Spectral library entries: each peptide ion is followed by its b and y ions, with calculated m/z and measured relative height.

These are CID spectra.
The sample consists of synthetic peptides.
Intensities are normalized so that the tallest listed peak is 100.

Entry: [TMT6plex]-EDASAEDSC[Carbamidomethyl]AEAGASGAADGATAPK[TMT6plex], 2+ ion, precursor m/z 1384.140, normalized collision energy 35
```text
"473.33","76.0" <y2+>
"474.24","27.0" <b2+>
"544.37","14.0" <y3+>
"545.28","15.0" <b3+>
"632.31","9.0" <b4+>
"645.41","13.0" <y4+>
"703.35","9.0" <b5+>
"716.45","2.0" <y5+>
"773.47","99.0" <y6+>
"832.39","16.0" <b6+>
"888.50","13.0" <y7+>
"947.42","100.0" <b7+>
"959.54","10.0" <y8+>
"1030.57","6.0" <y9+>
"1034.45","10.0" <b8+>
"1087.59","15.0" <y10+>
"1174.63","23.0" <y11+>
"1194.48","11.0" <b9+>
"1245.66","10.0" <y12+>
"1265.52","17.0" <b10+>
"1302.69","20.0" <y13+>
"1373.72","3.0" <y14+>
"1394.56","19.0" <b11+>
"1465.60","23.0" <b12+>
"1502.76","9.0" <y15+>
"1522.62","17.0" <b13+>
"1573.80","12.0" <y16+>
"1593.65","17.0" <b14+>
"1680.69","9.0" <b15+>
"1733.83","5.0" <y17+>
"1737.71","4.0" <b16+>
"1808.74","8.0" <b17+>
"1820.86","35.0" <y18+>
"1879.78","9.0" <b18+>
"1935.89","9.0" <y19+>
"1994.81","68.0" <b19+>
```

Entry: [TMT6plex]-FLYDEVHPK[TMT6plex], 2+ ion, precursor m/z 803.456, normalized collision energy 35
```text
"376.28","17.0" <y1+>
"377.24","11.0" <b1+>
"473.33","100.0" <y2+>
"490.32","12.0" <b2+>
"558.80","1.0" <y7++>
"610.39","15.0" <y3+>
"615.82","4.0" <b8++>
"653.39","6.0" <b3+>
"709.46","13.0" <y4+>
"768.41","47.0" <b4+>
"838.50","28.0" <y5+>
"897.46","30.0" <b5+>
"953.53","10.0" <y6+>
"996.52","45.0" <b6+>
"1116.59","16.0" <y7+>
"1133.58","66.0" <b7+>
"1229.67","10.0" <y8+>
"1230.64","8.0" <b8+>
```

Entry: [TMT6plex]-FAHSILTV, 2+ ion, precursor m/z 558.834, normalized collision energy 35
```text
"219.13","4.7" <y2+>
"332.22","3.5" <y3+>
"336.69","17.7" <b4++>
"370.72","4.7" <y7++>
"393.23","54.1" <b5++>
"448.28","2.4" <b2+>
"449.77","100.0" <b6++>
"500.29","60.0" <b7++>
"585.33","7.1" <b3+>
"672.37","7.1" <b4+>
"785.45","20.0" <b5+>
"898.53","9.4" <b6+>
```

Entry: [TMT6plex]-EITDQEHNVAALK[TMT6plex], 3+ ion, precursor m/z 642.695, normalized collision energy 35
```text
"359.21","2.0" <b1+>
"376.28","16.0" <y1+>
"472.30","1.0" <b2+>
"489.36","20.0" <y2+>
"491.31","8.0" <y7++>
"541.77","23.0" <b7++>
"560.40","31.0" <y3+>
"573.34","2.0" <b3+>
"598.79","100.0" <b8++>
"619.86","5.0" <y9++>
"631.43","52.0" <y4+>
"648.33","24.0" <b9++>
"683.84","38.0" <b10++>
"688.37","24.0" <b4+>
"719.36","28.0" <b11++>
"730.50","20.0" <y5+>
"775.90","8.0" <b12++>
"784.44","1.0" <y12++>
"816.43","6.0" <b5+>
"844.55","16.0" <y6+>
"945.47","20.0" <b6+>
"1082.53","2.0" <b7+>
```

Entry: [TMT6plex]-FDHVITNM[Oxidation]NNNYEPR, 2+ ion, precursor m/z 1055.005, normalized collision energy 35
```text
"377.24","6.8" <b1+>
"401.21","2.7" <y3+>
"492.27","100.0" <b2+>
"564.28","2.7" <y4+>
"602.31","2.7" <b8++>
"629.32","32.9" <b3+>
"678.32","4.1" <y5+>
"728.39","47.9" <b4+>
"773.37","1.4" <b11++>
"792.36","4.1" <y6+>
"809.38","2.7" <y13++>
"841.48","34.3" <b5+>
"866.89","1.4" <y14++>
"906.41","8.2" <y7+>
"919.42","4.1" <b13++>
"942.52","8.2" <b6+>
"967.95","5.5" <b14++>
"1056.57","1.4" <b7+>
"1167.48","9.6" <y9+>
"1203.60","2.7" <b8+>
"1268.53","26.0" <y10+>
"1317.65","30.1" <b9+>
"1381.62","26.0" <y11+>
"1431.69","2.7" <b10+>
"1480.68","9.6" <y12+>
"1545.73","1.4" <b11+>
"1617.74","47.9" <y13+>
"1708.80","2.7" <b12+>
"1732.77","4.1" <y14+>
"1837.84","19.2" <b13+>
```

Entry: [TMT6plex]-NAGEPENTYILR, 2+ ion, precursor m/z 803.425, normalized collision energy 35
```text
"288.20","1.0" <y2+>
"344.21","16.0" <b1+>
"401.29","2.0" <y3+>
"415.25","12.0" <b2+>
"472.27","12.0" <b3+>
"503.27","1.0" <y8++>
"564.35","3.0" <y4+>
"601.31","80.0" <b4+>
"665.40","5.0" <y5+>
"698.37","2.0" <b5+>
"779.44","22.0" <y6+>
"827.41","16.0" <b6+>
"908.48","2.0" <y7+>
"941.45","6.0" <b7+>
"1005.54","100.0" <y8+>
"1042.50","9.0" <b8+>
"1134.58","5.0" <y9+>
"1191.60","26.0" <y10+>
"1205.56","10.0" <b9+>
"1262.64","19.0" <y11+>
"1318.65","10.0" <b10+>
"1431.73","13.0" <b11+>
```

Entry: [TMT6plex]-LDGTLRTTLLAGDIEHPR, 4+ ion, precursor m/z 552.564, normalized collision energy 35
```text
"175.12","4.0" <y1+>
"205.12","5.0" <y3++>
"269.64","1.0" <y4++>
"272.17","14.0" <y2+>
"326.18","8.0" <y5++>
"343.25","6.0" <b1+>
"374.21","2.0" <y10+++>
"383.70","4.0" <y6++>
"407.89","1.0" <y11+++>
"409.23","21.0" <y3+>
"412.21","9.0" <y7++>
"441.57","2.0" <y12+++>
"443.27","4.0" <b6++>
"447.73","12.0" <y8++>
"458.28","12.0" <b2+>
"493.80","5.0" <b7++>
"504.27","6.0" <y9++>
"515.30","8.0" <b3+>
"531.30","22.0" <y14+++>
"538.27","45.0" <y4+>
"544.32","19.0" <b8++>
"564.98","4.0" <y15+++>
"583.99","10.0" <y16+++>
"600.86","42.0" <b9++>
"616.35","5.0" <b4+>
"622.33","4.0" <y17+++>
"646.03","24.0" <b16+++>
"651.36","12.0" <y5+>
"657.40","81.0" <b10++>
"661.86","4.0" <y12++>
"678.38","5.0" <b17+++>
"692.92","25.0" <b11++>
"721.43","14.0" <b12++>
"729.43","3.0" <b5+>
"739.91","2.0" <y13++>
"766.38","6.0" <y6+>
"778.95","100.0" <b13++>
"796.45","2.0" <y14++>
"823.41","10.0" <y7+>
"835.49","10.0" <b14++>
"894.44","5.0" <y8+>
"900.01","20.0" <b15++>
"933.00","2.0" <y17++>
```

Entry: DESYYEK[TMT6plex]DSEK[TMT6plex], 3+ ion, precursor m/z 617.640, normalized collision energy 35
```text
"245.08","10.0" <b2+>
"296.68","4.0" <y3++>
"332.11","8.0" <b3+>
"376.28","54.0" <y1+>
"495.17","6.0" <b4+>
"505.32","51.0" <y2+>
"532.82","51.0" <y5++>
"572.77","49.0" <b7++>
"592.35","34.0" <y3+>
"597.34","84.0" <y6++>
"630.29","14.0" <b8++>
"658.24","15.0" <b5+>
"673.80","45.0" <b9++>
"678.87","100.0" <y7++>
"707.38","47.0" <y4+>
"738.32","28.0" <b10++>
"760.41","26.0" <y8++>
"787.28","11.0" <b6+>
"803.92","50.0" <y9++>
```

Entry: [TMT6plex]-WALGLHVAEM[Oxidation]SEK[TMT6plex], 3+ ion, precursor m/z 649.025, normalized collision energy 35
```text
"370.20","1.1" <y4++>
"376.28","21.3" <y1+>
"416.25","2.1" <b1+>
"434.72","1.1" <y5++>
"454.27","100.0" <b6++>
"470.24","1.1" <y6++>
"487.29","5.3" <b2+>
"503.81","46.8" <b7++>
"505.32","18.1" <y2+>
"519.77","4.3" <y7++>
"539.32","57.5" <b8++>
"588.30","9.6" <y8++>
"592.35","37.2" <y3+>
"600.37","5.3" <b3+>
"603.85","63.8" <b9++>
"657.39","11.7" <b4+>
"673.35","1.1" <y10++>
"677.36","27.7" <b10++>
"720.88","12.8" <b11++>
"729.89","2.1" <y11++>
"739.39","23.4" <y4+>
"765.41","2.1" <y12++>
"770.48","66.0" <b5+>
"785.40","12.8" <b12++>
"868.43","22.3" <y5+>
"907.54","12.8" <b6+>
"939.47","45.8" <y6+>
"1006.60","4.3" <b7+>
"1038.53","8.5" <y7+>
"1077.64","1.1" <b8+>
```

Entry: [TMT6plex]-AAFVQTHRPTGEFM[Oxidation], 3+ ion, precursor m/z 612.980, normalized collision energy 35
```text
"301.21","1.2" <b1+>
"313.12","9.5" <y2+>
"372.24","2.4" <b2+>
"492.78","3.6" <b7++>
"495.73","4.8" <y8++>
"499.19","6.0" <y4+>
"519.31","15.5" <b3+>
"546.25","7.1" <y9++>
"570.83","44.0" <b8++>
"618.38","8.3" <b4+>
"669.88","6.0" <b10++>
"697.29","13.1" <y6+>
"698.39","10.7" <b11++>
"746.44","8.3" <b5+>
"762.91","97.6" <b12++>
"768.87","1.2" <y13++>
"836.44","100.0" <b13++>
"847.49","7.1" <b6+>
"853.39","8.3" <y7+>
"990.45","6.0" <y8+>
"1091.49","3.6" <y9+>
```

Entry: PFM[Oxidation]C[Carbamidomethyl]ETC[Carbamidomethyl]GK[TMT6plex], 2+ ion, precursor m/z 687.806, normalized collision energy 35
```text
"245.13","15.0" <b2+>
"347.69","1.0" <y4++>
"376.28","27.0" <y1+>
"392.16","38.0" <b3+>
"412.21","2.0" <y5++>
"433.30","95.0" <y2+>
"492.23","6.0" <y6++>
"552.19","14.0" <b4+>
"565.75","89.0" <y7++>
"593.33","100.0" <y3+>
"639.28","37.0" <y8++>
"681.24","9.0" <b5+>
"694.38","87.0" <y4+>
"782.28","15.0" <b6+>
"823.42","41.0" <y5+>
"942.32","11.0" <b7+>
"983.45","89.0" <y6+>
"999.34","4.0" <b8+>
"1130.48","18.0" <y7+>
```

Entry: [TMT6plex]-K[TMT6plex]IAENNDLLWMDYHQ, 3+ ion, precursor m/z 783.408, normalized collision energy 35
```text
"284.14","4.0" <y2+>
"294.22","1.0" <b1++>
"350.76","1.0" <b2++>
"386.28","2.0" <b3++>
"447.20","8.0" <y3+>
"450.80","3.0" <b4++>
"507.82","2.0" <b5++>
"553.26","2.0" <y8++>
"562.23","3.0" <y4+>
"564.84","4.0" <b6++>
"587.43","4.0" <b1+>
"610.77","2.0" <y9++>
"622.36","44.0" <b7++>
"678.90","32.0" <b8++>
"693.27","6.0" <y5+>
"700.51","4.0" <b2+>
"735.44","61.0" <b9++>
"771.55","6.0" <b3+>
"828.48","20.0" <b10++>
"879.35","8.0" <y6+>
"881.40","3.0" <y14++>
"894.00","5.0" <b11++>
"900.59","3.0" <b4+>
"951.51","100.0" <b12++>
"992.43","5.0" <y7+>
"1014.63","1.0" <b5+>
"1033.05","31.0" <b13++>
"1101.57","9.0" <b14++>
"1105.51","5.0" <y8+>
"1220.54","1.0" <y9+>
"1243.70","1.0" <b7+>
"1356.79","2.0" <b8+>
"1469.87","2.0" <b9+>
```

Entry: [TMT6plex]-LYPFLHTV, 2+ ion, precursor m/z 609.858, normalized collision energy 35
```text
"219.13","1.0" <y2+>
"343.25","3.0" <b1+>
"356.19","7.0" <y3+>
"469.28","2.0" <y4+>
"500.79","72.0" <b6++>
"506.32","5.0" <b2+>
"551.32","100.0" <b7++>
"713.40","3.0" <y6+>
"750.44","10.0" <b4+>
"863.52","53.0" <b5+>
"876.46","1.0" <y7+>
"1000.58","4.0" <b6+>
```